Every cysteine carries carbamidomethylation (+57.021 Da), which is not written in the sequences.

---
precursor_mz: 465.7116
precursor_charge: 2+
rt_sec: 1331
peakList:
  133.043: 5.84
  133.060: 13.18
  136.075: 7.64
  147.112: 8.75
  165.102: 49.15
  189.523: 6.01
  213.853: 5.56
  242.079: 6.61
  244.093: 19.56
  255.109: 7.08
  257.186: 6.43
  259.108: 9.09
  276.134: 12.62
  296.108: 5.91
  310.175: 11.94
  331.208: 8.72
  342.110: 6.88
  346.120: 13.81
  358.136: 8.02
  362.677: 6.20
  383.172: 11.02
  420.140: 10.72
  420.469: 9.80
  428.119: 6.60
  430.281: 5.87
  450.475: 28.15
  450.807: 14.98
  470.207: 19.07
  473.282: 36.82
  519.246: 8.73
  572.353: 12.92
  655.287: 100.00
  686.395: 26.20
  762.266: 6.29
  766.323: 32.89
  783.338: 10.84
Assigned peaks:
y1 +K: 147.112
y2 +Y: 310.175
y3 +C: 470.207
y5 +GQ: 655.287
y6 +Q: 783.338
b2 +FQ: 276.134
y6-NH3: 766.323
b2-NH3: 259.108
internal-GQC: 346.120
C(cam) immonium: 133.043
Y immonium: 136.075
Proposed peptide: FQGQCYK
Estimated confidence: 0.98
Close rivals: -
Mods: only the fixed ones | Elemental formula: C41H59N11O12S | Calculated mass: 929.4065 Da | Precursor error: +2.3 ppm | Backbone bonds with an ion: 5 of 6 | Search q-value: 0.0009 | Protein's organism: Mus musculus | Measured neutral mass: 929.409 Da | Order taken from the database: G3-Q4

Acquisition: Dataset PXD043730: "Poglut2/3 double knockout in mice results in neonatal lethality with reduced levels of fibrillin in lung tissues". Source species: Mus musculus. The protease here was trypsin. Spectra from Q Exactive, fragmentation method HCD.